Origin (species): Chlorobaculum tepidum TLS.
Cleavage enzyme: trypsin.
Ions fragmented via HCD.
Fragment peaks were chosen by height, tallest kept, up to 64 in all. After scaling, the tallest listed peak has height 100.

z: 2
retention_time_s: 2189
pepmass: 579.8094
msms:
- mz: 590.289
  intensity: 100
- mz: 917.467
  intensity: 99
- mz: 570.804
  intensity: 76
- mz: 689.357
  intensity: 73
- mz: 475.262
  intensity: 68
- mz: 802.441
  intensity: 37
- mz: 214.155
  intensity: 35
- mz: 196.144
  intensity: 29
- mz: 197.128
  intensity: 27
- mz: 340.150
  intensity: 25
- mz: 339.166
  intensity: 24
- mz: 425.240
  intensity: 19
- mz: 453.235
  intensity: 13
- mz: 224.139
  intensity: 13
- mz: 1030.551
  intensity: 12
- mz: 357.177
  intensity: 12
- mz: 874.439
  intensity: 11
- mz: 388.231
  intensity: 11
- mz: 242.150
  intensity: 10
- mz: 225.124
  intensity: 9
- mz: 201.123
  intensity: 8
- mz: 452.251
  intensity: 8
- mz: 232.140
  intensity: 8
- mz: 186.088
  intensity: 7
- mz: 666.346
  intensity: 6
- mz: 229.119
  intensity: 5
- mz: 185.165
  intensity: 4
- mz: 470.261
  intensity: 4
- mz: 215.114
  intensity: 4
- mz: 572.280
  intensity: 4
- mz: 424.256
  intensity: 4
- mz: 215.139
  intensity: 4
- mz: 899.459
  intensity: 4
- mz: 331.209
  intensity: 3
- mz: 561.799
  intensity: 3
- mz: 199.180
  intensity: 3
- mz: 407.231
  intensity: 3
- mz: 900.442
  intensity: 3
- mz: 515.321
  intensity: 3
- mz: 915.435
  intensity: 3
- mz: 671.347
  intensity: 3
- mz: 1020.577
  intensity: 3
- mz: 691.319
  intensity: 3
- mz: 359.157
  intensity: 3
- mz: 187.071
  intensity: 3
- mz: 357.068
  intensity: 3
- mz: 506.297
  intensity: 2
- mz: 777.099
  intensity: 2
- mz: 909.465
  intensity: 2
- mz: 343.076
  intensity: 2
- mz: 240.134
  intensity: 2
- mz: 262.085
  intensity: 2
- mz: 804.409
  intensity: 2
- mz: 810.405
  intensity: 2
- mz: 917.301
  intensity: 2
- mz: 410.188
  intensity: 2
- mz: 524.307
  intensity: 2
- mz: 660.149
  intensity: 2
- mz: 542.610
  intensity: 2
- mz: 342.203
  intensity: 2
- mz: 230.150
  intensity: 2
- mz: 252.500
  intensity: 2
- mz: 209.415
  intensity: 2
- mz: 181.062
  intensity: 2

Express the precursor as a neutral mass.
1157.604 Da, calculated as (m/z − 1.00728) × 2.

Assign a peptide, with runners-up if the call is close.
QLDLVDSGVGR (0.99)

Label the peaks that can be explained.
232.140 is y2, 331.209 is y3, 388.231 is y4, 475.262 is y5, 590.289 is y6, 689.357 is y7, 802.441 is y8, 917.467 is y9, 1030.551 is y10, 242.150 is b2, 357.177 is b3, 470.261 is b4, 215.114 is y2-NH3, 572.280 is y6-H2O, 671.347 is y7-H2O, 899.459 is y9-H2O, 900.442 is y9-NH3, 224.139 is b2-H2O, 225.124 is b2-NH3, 339.166 is b3-H2O, 340.150 is b3-NH3, 452.251 is b4-H2O, 453.235 is b4-NH3, 666.346 is b6-H2O, 810.405 is b8-H2O, 909.465 is b9-H2O, 214.155 is a2, 570.804 is parent-H2O^2, 201.123 is int LD-CO, 229.119 is int LD, 342.203 is int LDL, 359.157 is int VDSG

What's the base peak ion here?
m/z 590.289 is assigned as y6, that is, the last 6 residues (DSGVGR), charge 1+.

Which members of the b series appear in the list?
b2, b3 and b4.

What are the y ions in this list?
y2, y3, y4, y5, y6, y7, y8, y9 and y10.

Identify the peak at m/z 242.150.
m/z 242.150, ion b2, the first 2 residues (QL), charge 1+.